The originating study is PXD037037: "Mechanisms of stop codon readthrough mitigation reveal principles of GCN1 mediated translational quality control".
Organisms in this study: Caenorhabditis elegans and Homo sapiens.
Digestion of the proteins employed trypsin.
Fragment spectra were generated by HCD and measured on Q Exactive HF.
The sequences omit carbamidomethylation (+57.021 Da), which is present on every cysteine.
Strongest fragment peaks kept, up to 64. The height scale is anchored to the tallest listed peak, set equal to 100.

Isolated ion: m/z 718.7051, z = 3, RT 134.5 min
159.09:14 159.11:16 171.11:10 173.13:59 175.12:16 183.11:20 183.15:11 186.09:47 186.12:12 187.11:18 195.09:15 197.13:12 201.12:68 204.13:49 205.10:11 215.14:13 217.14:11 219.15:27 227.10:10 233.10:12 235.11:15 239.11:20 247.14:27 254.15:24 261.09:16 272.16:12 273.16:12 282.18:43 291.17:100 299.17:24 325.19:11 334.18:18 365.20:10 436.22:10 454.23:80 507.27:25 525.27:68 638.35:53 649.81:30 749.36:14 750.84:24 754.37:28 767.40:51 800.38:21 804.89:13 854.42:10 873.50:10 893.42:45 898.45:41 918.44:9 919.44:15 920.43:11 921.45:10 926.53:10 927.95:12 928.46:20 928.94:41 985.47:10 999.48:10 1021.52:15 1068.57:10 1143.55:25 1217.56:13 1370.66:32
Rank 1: LSVFVTHGGLGSTMELAYSGK
Assignment confidence: 0.99
Error: +5.0 ppm
Explained intensity: 64%
Cleavages seen: 14 of 20
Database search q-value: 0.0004
Species: Caenorhabditis elegans
Observed mass: 2153.093 Da
Order taken from the database: L1-S2, G8-L10, G11-S12, T13-M14, G20-K21
What each peak is: 204.13 y2 +GK, 291.17 y3 +S, 454.23 y4 +Y, 525.27 y5 +A, 638.35 y6 +L, 767.40 y7 +E, 999.48 y9 +TM, 1143.55 y11 +GS, 1370.66 y14 +GGL, 754.37 y15(2+) +H, 804.89 y16(2+) +T, 854.42 y17(2+) +V, 927.95 y18(2+) +F, 201.12 b2 +LS, 186.12 y2-H2O, 187.11 y2-NH3, 273.16 y3-H2O, 436.22 y4-H2O, 919.44 y18-NH3(2+), 183.11 b2-H2O, 282.18 b3-H2O, 173.13 a2, 171.11 int GL, 195.09 int HG, 205.10 int TM-CO, 219.15 int VF-CO, 233.10 int TM, 235.11 int AY, 239.11 int TH, 247.14 int VF, 261.09 int ME, 334.18 int SVF, 365.20 int HGGL, 928.46 y18(2+) M+1